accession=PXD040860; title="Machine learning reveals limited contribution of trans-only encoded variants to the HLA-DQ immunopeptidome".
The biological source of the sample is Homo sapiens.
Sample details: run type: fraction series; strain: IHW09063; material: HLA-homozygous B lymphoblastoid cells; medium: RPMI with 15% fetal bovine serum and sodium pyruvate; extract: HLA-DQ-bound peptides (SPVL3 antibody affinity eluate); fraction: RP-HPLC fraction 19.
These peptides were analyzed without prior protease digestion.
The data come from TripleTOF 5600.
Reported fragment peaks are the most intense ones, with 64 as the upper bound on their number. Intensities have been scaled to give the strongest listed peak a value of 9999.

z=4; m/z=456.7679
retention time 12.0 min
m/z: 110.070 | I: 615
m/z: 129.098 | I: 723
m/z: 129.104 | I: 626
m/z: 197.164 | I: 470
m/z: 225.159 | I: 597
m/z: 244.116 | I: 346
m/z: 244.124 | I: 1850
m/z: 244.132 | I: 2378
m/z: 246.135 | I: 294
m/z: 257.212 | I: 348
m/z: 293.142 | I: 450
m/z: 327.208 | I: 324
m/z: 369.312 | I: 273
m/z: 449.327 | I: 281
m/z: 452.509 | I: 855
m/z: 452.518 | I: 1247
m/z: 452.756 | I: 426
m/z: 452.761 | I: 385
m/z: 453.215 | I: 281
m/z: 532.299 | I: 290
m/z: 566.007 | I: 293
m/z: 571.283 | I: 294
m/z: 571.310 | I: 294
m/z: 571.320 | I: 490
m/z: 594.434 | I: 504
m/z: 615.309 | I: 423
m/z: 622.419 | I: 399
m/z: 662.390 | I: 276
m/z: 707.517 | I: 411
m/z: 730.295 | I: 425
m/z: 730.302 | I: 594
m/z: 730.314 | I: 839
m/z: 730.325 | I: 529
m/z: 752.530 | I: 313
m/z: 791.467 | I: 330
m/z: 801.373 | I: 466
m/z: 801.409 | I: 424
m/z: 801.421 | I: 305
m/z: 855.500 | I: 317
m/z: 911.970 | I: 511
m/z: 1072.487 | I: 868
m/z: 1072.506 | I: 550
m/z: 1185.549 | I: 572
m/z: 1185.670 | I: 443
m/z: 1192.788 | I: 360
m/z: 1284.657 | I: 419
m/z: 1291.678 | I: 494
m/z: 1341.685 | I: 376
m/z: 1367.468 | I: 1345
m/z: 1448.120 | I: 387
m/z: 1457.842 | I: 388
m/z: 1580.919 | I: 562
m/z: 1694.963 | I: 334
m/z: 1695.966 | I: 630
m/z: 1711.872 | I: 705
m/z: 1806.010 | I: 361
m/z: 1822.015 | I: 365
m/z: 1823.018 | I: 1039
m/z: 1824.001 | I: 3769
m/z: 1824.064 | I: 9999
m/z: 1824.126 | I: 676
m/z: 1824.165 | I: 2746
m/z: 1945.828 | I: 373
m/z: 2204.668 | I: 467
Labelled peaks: 244.132 [y2 +PQ], 615.309 [y5 +FSH], 730.314 [y6 +D], 1072.506 [y9 +VDK], 1185.549 [y10 +I], 1284.657 [y11 +V], 1341.685 [y12 +G], 1695.966 [y15 +LIK], 566.007 [y15+++], 752.530 [b7], 1580.919 [b14], 225.159 [b2-NH3], 622.419 [b6-NH3], 452.509 [prec-NH3++++], 1824.064 [prec], 110.070 [imm. H], 452.756 [prec-NH3++++ isotope], 452.761 [prec-NH3++++ isotope]
Top candidate: KLIKGVIVDKDFSHPQ (confident, 99%)
Theoretical neutral mass: 1823.0305 Da | Intensity explained: 41% | Protein match: T-complex protein 1 subunit epsilon (CCT5, P48643) | Location: 223-238 | Organism: Homo sapiens | Measured neutral mass: 1823.042 Da | Order not shown by the fragments: L2-K4, V8-K10, F12-H14, P15-Q16